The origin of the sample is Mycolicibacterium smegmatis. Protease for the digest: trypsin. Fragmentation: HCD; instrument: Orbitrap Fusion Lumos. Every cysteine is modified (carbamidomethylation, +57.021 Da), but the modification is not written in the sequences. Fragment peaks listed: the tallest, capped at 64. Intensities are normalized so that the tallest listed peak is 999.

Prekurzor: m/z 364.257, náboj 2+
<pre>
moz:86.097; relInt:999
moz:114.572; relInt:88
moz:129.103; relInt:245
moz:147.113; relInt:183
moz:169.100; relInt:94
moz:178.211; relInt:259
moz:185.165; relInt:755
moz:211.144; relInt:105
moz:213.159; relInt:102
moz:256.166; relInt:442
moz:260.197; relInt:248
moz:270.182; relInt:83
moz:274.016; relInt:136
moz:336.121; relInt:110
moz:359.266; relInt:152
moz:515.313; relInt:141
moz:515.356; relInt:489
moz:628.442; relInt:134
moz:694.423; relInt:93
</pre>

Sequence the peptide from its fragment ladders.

The 2+ precursor at m/z 364.257 corresponds to a neutral mass of 726.499 Da.

Here is the y series, read from the C-terminus and starting from water plus a proton (19.018):
y1 147.113: +128.095 = K
y2 260.197: +113.084 = L/I
y3 359.266: +99.069 = V
y ion 515.356: +156.090 = a mass that would fit R, or G + V
y ion 628.442: +113.086 = L/I
MH+ minus the last y ion: 99.06 = V

Start at 1.007 (a proton) and follow the b series from the N-terminus:
b2 213.159: +212.152 = a mass that would fit L/I + V
b3 270.182: +57.023 = G

Between the cleavages of b 270.182 and y 359.266, by the precursor mass: 99.07 = V

Calculated mass 726.500 Da; matched peptide VIGVVLK. Telling L from I takes more than these masses.

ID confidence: firm
Ions assigned:
86.097 → imm(L/I)
185.165 → a2
515.356 → y5
256.166 → internal GVV
260.197 → y2
129.103 → y1-H2O
147.113 → y1
359.266 → y3
628.442 → y6
213.159 → b2
270.182 → b3